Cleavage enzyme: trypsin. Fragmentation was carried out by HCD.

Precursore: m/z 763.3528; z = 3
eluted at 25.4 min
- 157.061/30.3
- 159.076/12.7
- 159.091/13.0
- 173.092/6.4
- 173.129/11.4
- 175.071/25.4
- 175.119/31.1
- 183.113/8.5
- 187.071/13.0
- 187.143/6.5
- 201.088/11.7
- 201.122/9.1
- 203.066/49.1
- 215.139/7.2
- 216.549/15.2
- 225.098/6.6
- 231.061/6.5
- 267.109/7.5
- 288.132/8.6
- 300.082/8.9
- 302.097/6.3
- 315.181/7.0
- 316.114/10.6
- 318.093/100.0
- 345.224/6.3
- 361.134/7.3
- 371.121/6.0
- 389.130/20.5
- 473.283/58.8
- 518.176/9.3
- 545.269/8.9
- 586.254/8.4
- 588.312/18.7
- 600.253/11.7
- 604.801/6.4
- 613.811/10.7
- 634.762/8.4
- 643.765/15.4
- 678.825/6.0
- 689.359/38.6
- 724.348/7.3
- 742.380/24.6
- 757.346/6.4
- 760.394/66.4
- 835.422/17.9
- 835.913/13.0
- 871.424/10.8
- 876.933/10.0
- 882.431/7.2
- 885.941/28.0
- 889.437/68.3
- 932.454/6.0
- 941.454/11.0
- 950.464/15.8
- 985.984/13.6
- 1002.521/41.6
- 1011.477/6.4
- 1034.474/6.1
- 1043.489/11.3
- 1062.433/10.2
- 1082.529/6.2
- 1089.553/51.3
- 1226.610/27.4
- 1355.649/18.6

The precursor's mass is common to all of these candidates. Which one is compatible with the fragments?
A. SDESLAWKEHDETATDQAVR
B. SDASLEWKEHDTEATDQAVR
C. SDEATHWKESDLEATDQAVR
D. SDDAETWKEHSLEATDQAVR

Option: D; peptide: SDDAETWKEHSLEATDQAVR. Ion types: b and y; matched: 8 for A, 10 for B, 12 for C and 25 for D.

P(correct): 0.99
Fragment assignments: y1 at 175.119; y3 at 345.224; y4 at 473.283; y5 at 588.312; y6 at 689.359; y7 at 760.394; y8 at 889.437; y9 at 1002.521; y10 at 1089.553; y11 at 1226.610; y11++ at 613.811; y12 at 1355.649; y13++ at 742.380; y14++ at 835.422; y15++ at 885.941; y16++ at 950.464; y17++ at 985.984; y18++ at 1043.489; b2 at 203.066; b3 at 318.093; b4 at 389.130; b5 at 518.176; b9 at 1062.433; b10++ at 600.253; b11++ at 643.765; y8-H2O at 871.424; y11-H2O++ at 604.801; y15-H2O++ at 876.933; y16-H2O++ at 941.454; b3-H2O at 300.082; b4-H2O at 371.121; b11-H2O++ at 634.762; a2 at 175.071; a4 at 361.134; parent-H2O+++ at 757.346; int(DA-CO) at 159.076; int(AT) at 173.092; int(SL-CO) at 173.129; int(SL-H2O) at 183.113; int(DA) at 187.071; int(AE) at 201.088; int(SL) at 201.122; int(HS) at 225.098; int(DD) at 231.061; int(EH) at 267.109; int(TW) at 288.132; int(DDA) at 302.097; int(WK) at 315.181; int(DAE) at 316.114; int(ETWK) at 545.269; imm. W at 159.091